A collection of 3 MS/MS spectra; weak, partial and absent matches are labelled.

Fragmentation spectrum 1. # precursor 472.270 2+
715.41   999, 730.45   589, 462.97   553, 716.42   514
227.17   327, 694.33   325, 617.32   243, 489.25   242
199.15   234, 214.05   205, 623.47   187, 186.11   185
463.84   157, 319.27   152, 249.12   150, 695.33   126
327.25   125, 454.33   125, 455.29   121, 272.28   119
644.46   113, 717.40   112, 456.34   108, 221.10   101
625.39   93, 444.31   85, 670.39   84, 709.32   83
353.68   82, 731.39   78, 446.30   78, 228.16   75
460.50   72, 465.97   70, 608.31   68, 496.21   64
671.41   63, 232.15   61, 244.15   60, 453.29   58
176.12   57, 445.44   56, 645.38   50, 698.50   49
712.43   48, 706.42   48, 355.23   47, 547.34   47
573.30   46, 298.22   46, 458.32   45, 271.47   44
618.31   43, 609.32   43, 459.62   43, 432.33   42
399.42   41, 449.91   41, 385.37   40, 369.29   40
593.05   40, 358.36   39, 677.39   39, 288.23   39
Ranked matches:
#1 (+57.02)-GVLQGLSGR, probability 70%
Ions assigned:
* 186.11 = a2
* 214.05 = b2
* 232.15 = y2
* 319.27 = y3
* 327.25 = b3
* 432.33 = y4
* 462.97 = precursor-H2O(2+)
* 489.25 = y5
* 608.31 = b6-NH3
* 617.32 = y6
* 618.31 = y6 isotope
* 625.39 = b6
* 694.33 = b7-H2O
* 695.33 = b7-H2O isotope
* 730.45 = y7
* 731.39 = y7 isotope

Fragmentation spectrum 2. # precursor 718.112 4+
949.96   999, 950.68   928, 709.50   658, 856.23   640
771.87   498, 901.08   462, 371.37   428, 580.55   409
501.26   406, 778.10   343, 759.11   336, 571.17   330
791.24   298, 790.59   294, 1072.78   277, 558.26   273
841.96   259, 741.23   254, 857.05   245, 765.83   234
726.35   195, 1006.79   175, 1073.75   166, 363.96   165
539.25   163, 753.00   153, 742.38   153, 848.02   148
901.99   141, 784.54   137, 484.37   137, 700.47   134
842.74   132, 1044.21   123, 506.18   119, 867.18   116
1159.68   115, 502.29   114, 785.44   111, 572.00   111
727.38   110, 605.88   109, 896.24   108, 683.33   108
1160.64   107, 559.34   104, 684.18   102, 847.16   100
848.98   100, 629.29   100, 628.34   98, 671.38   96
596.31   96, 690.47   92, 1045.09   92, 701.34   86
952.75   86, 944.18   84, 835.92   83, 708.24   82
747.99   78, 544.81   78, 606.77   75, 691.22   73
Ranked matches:
#1 GLTGPIGPP(+15.99)GPAGAP(+15.99)GDKGESGPSGPAGPTGAR, probability 30%
Ions assigned:
* 484.37 = y11(2+) or y5-NH3
* 501.26 = y5
* 502.29 = y5 isotope
* 539.25 = b6
* 544.81 = b13(2+)
* 558.26 = y6
* 559.34 = y6 isotope
* 571.17 = y19(3+)
* 596.31 = b7
* 629.29 = y7
* 726.35 = y8
* 727.38 = y8 isotope
* 759.11 = y26(3+)
* 778.10 = b18-H2O(2+) or y27(3+)
* 856.23 = y19(2+)
* 1044.21 = b24(2+)
* 1072.78 = b25(2+)
* 1159.68 = b14

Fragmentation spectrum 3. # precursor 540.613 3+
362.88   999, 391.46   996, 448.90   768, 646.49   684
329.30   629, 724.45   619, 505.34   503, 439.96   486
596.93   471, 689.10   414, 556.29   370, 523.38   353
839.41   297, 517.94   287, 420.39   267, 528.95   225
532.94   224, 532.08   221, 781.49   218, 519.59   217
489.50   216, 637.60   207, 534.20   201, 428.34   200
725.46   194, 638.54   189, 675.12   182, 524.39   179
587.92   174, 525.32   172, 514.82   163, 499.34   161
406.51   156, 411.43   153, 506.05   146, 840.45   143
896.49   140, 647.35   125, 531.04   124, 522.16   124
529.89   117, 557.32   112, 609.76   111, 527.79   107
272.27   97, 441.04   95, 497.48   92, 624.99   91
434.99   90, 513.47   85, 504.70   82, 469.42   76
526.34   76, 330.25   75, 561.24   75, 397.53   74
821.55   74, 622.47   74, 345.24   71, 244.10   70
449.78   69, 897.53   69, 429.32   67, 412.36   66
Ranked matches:
#1 (+57.02)-GETGPSGPVGPAGAVGPR, probability 55%
#2 GE(+57.02)TGPSGPVGPAGAVGPR, probability 20%
Ions assigned for the first candidate:
* 244.10 = b2
* 272.27 = y2
* 329.30 = y3
* 345.24 = b3
* 362.88 = y8(2+)
* 391.46 = y9(2+)
* 411.43 = b9-H2O(2+)
* 420.39 = b9(2+)
* 428.34 = y4
* 429.32 = y4 isotope
* 439.96 = b10-H2O(2+)
* 448.90 = b10(2+)
* 489.50 = y11(2+)
* 497.48 = b11(2+)
* 499.34 = y5
* 517.94 = y12(2+)
* 532.94 = b12(2+)
* 556.29 = y6
* 557.32 = y6 isotope
* 587.92 = b14-H2O(2+)
* 596.93 = b14(2+)
* 646.49 = b15(2+)
* 675.12 = b16(2+)
* 689.10 = y16(2+)
* 724.45 = y8
* 725.46 = y8 isotope
* 781.49 = y9
* 839.41 = b9
* 840.45 = b9 isotope
* 896.49 = b10
* 897.53 = b10 isotope

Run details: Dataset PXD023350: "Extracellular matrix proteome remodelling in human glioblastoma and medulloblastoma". Sample species: Homo sapiens. Conditions of this sample: material: brain tissue; extract: decellularized extracellular matrix. Digestion was done with trypsin. Mass spectrometer LTQ Orbitrap Velos, fragmentation CID. The fragment scans are low resolution (about ±0.5 m/z).